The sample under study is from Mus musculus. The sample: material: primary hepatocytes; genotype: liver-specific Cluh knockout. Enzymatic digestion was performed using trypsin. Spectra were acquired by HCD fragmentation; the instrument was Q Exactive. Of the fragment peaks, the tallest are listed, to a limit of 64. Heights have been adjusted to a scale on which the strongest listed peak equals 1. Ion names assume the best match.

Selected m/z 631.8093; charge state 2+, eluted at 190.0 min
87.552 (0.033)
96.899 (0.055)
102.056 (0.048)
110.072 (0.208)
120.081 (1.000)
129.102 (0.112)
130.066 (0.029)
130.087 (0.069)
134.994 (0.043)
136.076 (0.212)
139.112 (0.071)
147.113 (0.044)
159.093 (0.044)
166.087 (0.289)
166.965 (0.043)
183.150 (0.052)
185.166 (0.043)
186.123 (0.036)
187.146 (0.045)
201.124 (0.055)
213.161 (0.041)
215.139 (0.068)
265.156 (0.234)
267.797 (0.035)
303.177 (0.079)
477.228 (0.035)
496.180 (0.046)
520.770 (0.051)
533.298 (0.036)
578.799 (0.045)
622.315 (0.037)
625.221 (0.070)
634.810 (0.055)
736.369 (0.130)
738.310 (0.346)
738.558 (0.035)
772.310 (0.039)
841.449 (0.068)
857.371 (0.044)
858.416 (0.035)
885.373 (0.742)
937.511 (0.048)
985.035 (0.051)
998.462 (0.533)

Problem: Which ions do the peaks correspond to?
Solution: 166.087 is y1 +F, 265.156 is y2 +V, 496.180 is b5, 625.221 is b6 +E, 738.310 is b7 +I, 885.373 is b8 +F, 998.462 is b9 +L, 185.166 is int LV-CO, 213.161 is int LV, 102.056 is immonium E, 110.072 is immonium H, 120.081 is immonium F

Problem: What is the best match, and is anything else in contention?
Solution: ADHGDEIFLVF - high